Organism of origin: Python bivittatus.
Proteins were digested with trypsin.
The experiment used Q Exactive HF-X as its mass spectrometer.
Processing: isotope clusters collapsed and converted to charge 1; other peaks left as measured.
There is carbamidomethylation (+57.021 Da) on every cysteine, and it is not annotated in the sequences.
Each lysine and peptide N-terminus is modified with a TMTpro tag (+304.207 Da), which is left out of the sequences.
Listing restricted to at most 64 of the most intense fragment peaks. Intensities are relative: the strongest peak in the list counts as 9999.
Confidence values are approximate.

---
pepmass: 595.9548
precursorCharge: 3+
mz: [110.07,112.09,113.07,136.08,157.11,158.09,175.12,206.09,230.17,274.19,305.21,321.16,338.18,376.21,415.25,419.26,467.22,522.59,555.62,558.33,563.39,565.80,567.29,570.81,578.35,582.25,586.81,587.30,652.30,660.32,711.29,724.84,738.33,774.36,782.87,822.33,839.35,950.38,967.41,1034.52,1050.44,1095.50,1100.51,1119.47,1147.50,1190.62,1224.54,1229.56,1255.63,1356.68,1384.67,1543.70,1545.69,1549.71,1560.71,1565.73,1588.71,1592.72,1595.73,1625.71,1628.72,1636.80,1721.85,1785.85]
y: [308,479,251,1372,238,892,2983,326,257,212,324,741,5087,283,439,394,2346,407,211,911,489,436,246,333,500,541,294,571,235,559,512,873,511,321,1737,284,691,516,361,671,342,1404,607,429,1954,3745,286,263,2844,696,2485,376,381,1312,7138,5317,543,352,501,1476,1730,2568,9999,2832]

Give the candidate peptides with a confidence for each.
* NRPM(ox)QQEDEYR [99%]

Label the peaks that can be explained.
112.09 Imm-R-NH3; 136.08 Imm-Y; 157.11 y1-H2O+; 158.09 y1-NH3+; 175.12 y1+; 305.21 intact tag; 321.16 y2-NH3+; 338.18 y2+; 419.26 b1+; 467.22 y3+; 558.33 b2-NH3+; 582.25 y4+; 660.32 b8++; 711.29 y5+; 724.84 b9++; 822.33 y6-NH3+; 839.35 y6+; 950.38 y7-NH3+; 967.41 y7+; 1050.44 y8-CH4SO+; 1147.50 y9-CH4SO+; 1255.63 b8-CH4SO+; 1384.67 b9-CH4SO+; 1785.85 prec+

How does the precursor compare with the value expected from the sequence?
theoretical_mz=595.9552; error=-0.6 ppm.

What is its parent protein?
Autophagy-related protein 2 homolog B isoform X2 (ATG2B, A0A9F2R7M4), residues 354 to 364.